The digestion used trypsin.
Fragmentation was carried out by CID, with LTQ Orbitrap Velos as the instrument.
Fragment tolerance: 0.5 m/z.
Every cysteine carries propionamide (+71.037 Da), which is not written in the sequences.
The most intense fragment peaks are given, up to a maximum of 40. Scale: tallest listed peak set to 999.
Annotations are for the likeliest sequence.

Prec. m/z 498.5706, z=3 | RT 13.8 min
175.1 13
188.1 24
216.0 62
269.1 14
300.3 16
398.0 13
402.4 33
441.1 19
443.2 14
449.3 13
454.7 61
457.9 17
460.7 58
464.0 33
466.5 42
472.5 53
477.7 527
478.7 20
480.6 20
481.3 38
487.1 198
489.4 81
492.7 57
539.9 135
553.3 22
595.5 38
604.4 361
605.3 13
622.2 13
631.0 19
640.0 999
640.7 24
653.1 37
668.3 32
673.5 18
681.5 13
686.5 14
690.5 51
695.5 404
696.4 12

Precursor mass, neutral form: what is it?
1492.690 Da, the result of (m/z minus 1.00728) times 3.

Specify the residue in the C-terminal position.
R = arginine.

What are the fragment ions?
* 216.0 = b2
* 402.4 = y7^2
* 466.5 = y8^2
* 489.4 = y4
* 492.7 = p-H2O^3
* 539.9 = y9^2
* 604.4 = y10^2
* 640.0 = y11^2
* 690.5 = y12^2

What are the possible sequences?
- NTAEFQGEKNAER (confidence 0.99)

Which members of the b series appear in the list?
b2.